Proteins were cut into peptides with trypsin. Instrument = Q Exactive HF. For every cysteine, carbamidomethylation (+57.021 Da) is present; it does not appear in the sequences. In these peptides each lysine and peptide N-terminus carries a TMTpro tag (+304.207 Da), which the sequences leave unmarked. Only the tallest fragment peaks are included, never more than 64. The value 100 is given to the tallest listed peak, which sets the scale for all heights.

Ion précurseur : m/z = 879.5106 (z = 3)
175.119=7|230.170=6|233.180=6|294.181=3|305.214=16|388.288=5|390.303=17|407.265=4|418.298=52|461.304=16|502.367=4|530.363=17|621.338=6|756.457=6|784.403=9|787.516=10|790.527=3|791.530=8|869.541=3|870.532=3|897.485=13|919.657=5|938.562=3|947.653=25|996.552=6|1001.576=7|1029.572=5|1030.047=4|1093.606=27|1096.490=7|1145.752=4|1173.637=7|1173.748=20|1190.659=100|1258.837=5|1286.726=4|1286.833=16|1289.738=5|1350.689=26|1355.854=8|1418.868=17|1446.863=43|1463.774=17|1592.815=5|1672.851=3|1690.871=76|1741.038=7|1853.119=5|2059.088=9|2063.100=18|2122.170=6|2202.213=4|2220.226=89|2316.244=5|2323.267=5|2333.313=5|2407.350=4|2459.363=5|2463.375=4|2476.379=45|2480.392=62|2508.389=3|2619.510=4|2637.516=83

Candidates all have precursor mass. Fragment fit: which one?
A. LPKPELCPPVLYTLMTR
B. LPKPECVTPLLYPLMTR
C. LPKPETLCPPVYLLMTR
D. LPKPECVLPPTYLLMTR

Candidate A, LPKPELCPPVLYTLMTR. Matched fragment ions of the b and y series: 17 for A, 7 for B, 7 for C and 9 for D.

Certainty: 0.99
Peak labels: 175.119 is y1, 621.338 is y5, 784.403 is y6, 897.485 is y7, 996.552 is y8, 1093.606 is y9, 1190.659 is y10, 1350.689 is y11, 1463.774 is y12, 1592.815 is y13, 2122.170 is y15, 418.298 is b1, 947.653 is b3, 1173.748 is b5, 1286.833 is b6, 1446.863 is b7, 1853.119 is b11, 1173.637 is y10-NH3, 1672.851 is y14-NH3, 2202.213 is y16-NH3, 390.303 is a1, 919.657 is a3, 1145.752 is a5, 1258.837 is a6, 1418.868 is a7, 294.181 is int PPV, 407.265 is int PPVL, 502.367 is int PK-CO, 530.363 is int PK, 756.457 is int PKPE, 869.541 is int PKPEL, 1029.572 is int PKPELC, 305.214 is whole tag